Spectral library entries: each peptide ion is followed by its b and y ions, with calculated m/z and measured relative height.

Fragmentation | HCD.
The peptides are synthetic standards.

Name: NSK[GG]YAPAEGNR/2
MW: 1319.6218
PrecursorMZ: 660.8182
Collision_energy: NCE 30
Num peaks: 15
175.119 3 y(1)
202.082 3 b(2)
346.183 9 y(3)
444.220 23 b(3)
475.226 6 y(4)
546.263 5 y(5)
560.281 17 y(9)++
603.797 20 y(10)++
607.283 8 b(4)
643.316 100 y(6)
678.321 12 b(5)
714.353 64 y(7)
877.416 85 y(8)
975.453 1 b(8)
1119.554 6 y(9)

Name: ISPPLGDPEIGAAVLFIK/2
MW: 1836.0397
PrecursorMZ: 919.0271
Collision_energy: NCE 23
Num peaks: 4
680.361 2 b(7)
818.969 100 y(16)++
862.485 4 y(17)++
1157.693 4 y(11)

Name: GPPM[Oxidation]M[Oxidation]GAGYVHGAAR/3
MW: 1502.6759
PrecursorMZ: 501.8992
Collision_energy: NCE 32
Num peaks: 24
155.081 54 b(2)
175.119 11 y(1)
246.156 2 y(2)
252.134 7 b(3)
256.140 34 y(5)++
305.675 5 y(6)++
317.193 3 y(3)
374.215 55 y(4)
399.170 2 b(4)
415.717 2 y(8)++
479.746 17 y(10)++
511.274 55 y(5)
553.264 12 y(11)++
610.342 20 y(6)
626.782 18 y(12)++
675.308 100 y(13)++
731.285 6 b(8)
773.405 6 y(7)
830.427 25 y(8)
894.348 3 b(9)
901.464 7 y(9)
958.485 22 y(10)
993.417 2 b(10)
1105.521 11 y(11)

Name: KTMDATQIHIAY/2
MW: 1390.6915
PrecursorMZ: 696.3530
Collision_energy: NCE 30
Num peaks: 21
182.081 5 y(1)
230.150 5 b(2)
253.118 5 y(2)
361.190 2 b(3)
366.202 2 y(3)
476.217 6 b(4)
503.261 14 y(4)
513.755 100 b(9)++
547.254 2 b(5)
570.298 28 b(10)++
605.816 27 b(11)++
616.345 3 y(5)
648.302 2 b(6)
776.361 8 b(7)
845.452 3 y(7)
889.445 35 b(8)
916.489 4 y(8)
1026.504 13 b(9)
1031.516 4 y(9)
1162.556 6 y(10)
1263.604 5 y(11)

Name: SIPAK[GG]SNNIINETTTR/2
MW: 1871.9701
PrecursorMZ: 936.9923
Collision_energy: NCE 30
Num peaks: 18
175.119 3 y(1)
201.123 2 b(2)
276.167 2 y(2)
377.214 3 y(3)
478.262 7 y(4)
607.305 4 y(5)
721.348 15 y(6)
752.889 8 y(12)++
788.408 3 y(13)++
834.432 19 y(7)
836.934 100 y(14)++
947.516 7 y(8)
1061.559 6 y(9)
1175.601 9 y(10)
1262.634 27 y(11)
1504.771 3 y(12)
1575.808 2 y(13)
1672.861 3 y(14)

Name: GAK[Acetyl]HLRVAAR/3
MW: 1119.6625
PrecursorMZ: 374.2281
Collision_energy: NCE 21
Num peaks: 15
129.066 9 b(2)
175.119 2 y(1)
246.156 2 y(2)
286.685 13 y(5)++
299.171 10 b(3)
317.193 4 y(3)
343.227 28 y(6)++
353.211 7 b(6)++
402.746 3 b(7)++
411.756 81 y(7)++
416.262 5 y(4)
436.230 4 b(4)
496.809 100 y(8)++
532.328 2 y(9)++
549.314 3 b(5)

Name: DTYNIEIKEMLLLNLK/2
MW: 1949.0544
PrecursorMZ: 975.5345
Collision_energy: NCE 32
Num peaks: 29
147.113 45 y(1)
217.082 36 b(2)
260.197 51 y(2)
374.240 61 y(3)
380.145 30 b(3)
487.324 44 y(4)
494.188 100 b(4)
600.408 36 y(5)
607.272 44 b(5)
672.402 9 y(11)++
713.492 27 y(6)
728.944 14 y(12)++
736.315 37 b(6)
785.965 8 y(13)++
844.532 17 y(7)
849.399 18 b(7)
867.497 20 y(14)++
918.021 8 y(15)++
973.575 47 y(8)
1101.670 66 y(9)
1106.536 20 b(9)
1214.754 52 y(10)
1237.577 19 b(10)
1343.797 78 y(11)
1350.661 20 b(11)
1456.881 21 y(12)
1463.745 10 b(12)
1570.924 10 y(13)
1690.872 8 b(14)

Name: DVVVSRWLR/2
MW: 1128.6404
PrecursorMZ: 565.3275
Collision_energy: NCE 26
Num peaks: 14
175.119 27 y(1)
215.103 16 b(2)
288.203 2 y(2)
314.171 13 b(3)
359.211 2 y(5)++
408.746 2 y(6)++
413.239 2 b(4)
458.280 6 y(7)++
474.282 4 y(3)
507.814 100 y(8)++
656.373 2 b(6)
717.415 2 y(5)
816.484 1 y(6)
955.536 14 b(8)

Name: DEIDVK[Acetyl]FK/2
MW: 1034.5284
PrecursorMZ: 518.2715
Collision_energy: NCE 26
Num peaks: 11
147.113 4 y(1)
245.077 91 b(2)
294.181 10 y(2)
358.161 7 b(3)
396.237 13 y(6)++
464.287 22 y(3)
473.188 6 b(4)
563.355 25 y(4)
572.256 2 b(5)
678.382 100 y(5)
791.466 89 y(6)

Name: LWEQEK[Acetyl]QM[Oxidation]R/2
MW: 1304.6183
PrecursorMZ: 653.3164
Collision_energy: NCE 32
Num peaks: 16
175.119 19 y(1)
300.171 93 b(2)
310.663 3 y(4)++
322.154 16 y(2)
375.184 2 y(5)++
429.213 16 b(3)
439.213 6 y(6)++
450.213 32 y(3)
503.735 2 y(7)++
596.774 15 y(8)++
620.318 34 y(4)
749.361 42 y(5)
856.420 2 b(6)
877.420 59 y(6)
1006.462 100 y(7)
1192.542 6 y(8)

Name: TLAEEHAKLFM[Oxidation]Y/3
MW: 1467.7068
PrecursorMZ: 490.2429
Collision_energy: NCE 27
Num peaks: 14
182.081 7 y(1)
215.139 19 b(2)
286.176 1 b(3)
329.117 8 y(2)
463.234 7 y(7)++
476.185 3 y(3)
527.755 8 y(8)++
592.276 6 y(9)++
627.795 100 y(10)++
684.337 16 y(11)++
717.364 3 y(5)
788.401 5 y(6)
925.460 2 y(7)
1054.503 1 y(8)

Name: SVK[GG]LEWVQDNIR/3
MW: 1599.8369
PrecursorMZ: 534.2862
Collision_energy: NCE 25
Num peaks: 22
175.119 4 y(1)
187.108 13 b(2)
288.203 2 y(2)
323.169 11 y(5)++
372.704 10 y(6)++
402.246 7 y(3)
429.229 13 b(6)++
465.743 6 y(7)++
478.764 5 b(7)++
517.273 34 y(4)
530.265 1 y(8)++
542.330 3 b(4)
542.793 2 b(8)++
586.807 2 y(9)++
645.331 100 y(5)
671.372 25 b(5)
707.875 56 y(10)++
744.400 22 y(6)
857.452 34 b(6)
930.479 7 y(7)
956.520 7 b(7)
1059.522 5 y(8)

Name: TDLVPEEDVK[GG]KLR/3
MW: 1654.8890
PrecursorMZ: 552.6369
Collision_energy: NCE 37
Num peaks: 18
175.119 10 y(1)
217.082 41 b(2)
288.203 7 y(2)
330.166 28 b(3)
379.256 3 y(5)++
416.298 10 y(3)
429.234 1 b(4)
436.769 2 y(6)++
501.291 7 y(7)++
565.812 10 y(8)++
614.338 100 y(9)++
658.436 15 y(4)
663.872 6 y(10)++
757.504 16 y(5)
872.531 16 y(6)
1001.574 28 y(7)
1130.616 20 y(8)
1227.669 14 y(9)